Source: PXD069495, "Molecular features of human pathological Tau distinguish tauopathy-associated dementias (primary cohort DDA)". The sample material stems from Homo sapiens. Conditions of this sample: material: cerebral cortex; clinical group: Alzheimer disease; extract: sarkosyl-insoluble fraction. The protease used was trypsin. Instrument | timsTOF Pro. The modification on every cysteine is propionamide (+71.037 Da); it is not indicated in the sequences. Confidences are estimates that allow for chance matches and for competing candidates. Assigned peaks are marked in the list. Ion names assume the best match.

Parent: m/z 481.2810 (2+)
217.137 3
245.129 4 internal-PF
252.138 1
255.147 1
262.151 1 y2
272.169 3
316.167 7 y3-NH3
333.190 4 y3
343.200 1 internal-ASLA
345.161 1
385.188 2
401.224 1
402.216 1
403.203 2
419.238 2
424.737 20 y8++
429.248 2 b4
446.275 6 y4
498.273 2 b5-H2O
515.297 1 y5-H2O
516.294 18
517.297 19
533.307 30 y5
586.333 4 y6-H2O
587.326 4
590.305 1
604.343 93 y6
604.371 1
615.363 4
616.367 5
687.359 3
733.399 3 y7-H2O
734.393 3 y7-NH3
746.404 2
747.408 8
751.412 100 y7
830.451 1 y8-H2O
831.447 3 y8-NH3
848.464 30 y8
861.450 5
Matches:
1. IPFASLASR (0.99)
Mods: none
Mass error: +8.5 ppm
Intensity explained: 78%
Backbone bonds with an ion: 7 of 8
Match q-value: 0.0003
Source protein: Glycogen debranching enzyme (AGL, P35573)
Residues: 890-898
Measured neutral mass: 960.547 Da
Order not fixed by the main ion series: S8-R9